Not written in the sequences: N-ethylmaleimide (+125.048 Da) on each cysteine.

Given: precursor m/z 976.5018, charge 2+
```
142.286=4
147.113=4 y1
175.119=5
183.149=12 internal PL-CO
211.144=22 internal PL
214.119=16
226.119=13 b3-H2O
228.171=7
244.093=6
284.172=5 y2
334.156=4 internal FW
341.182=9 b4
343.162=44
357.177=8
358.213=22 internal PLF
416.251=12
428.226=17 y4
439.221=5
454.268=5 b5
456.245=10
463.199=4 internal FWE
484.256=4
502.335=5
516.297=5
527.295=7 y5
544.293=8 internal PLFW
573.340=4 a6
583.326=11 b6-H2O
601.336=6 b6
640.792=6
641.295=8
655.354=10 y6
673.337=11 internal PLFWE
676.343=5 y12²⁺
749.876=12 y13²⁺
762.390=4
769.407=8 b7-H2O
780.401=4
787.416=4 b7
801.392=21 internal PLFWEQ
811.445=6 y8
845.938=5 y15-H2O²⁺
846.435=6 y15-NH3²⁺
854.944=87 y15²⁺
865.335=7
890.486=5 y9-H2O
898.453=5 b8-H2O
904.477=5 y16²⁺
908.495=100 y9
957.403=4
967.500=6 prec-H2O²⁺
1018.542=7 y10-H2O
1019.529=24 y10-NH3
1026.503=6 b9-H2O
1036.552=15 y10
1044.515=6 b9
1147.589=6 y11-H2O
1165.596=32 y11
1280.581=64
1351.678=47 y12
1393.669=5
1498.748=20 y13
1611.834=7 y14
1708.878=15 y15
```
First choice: GSVPLFWEQPGVQVGSHK 99%
PTMs: none
Molecular formula: C90H134N24O25
Calculated mass: 1950.9952 Da
Bonds covered: 14 of 17
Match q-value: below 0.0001
Protein match: phosphoinositide 5-phosphatase (Synj, Q5U0V7)
Residues: 260-277
Observed mass: 1950.989 Da
Order not shown by the fragments: G1-S2, G11-V12, G15-S16

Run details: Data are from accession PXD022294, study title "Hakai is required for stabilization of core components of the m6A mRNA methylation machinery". The analysed material came from Drosophila melanogaster. Sample details: strain: S2R+; material: cells; genotype: control knockdown (lacZ dsRNA). The proteins underwent trypsin digestion. Recorded with HCD fragmentation (instrument: Q Exactive Plus).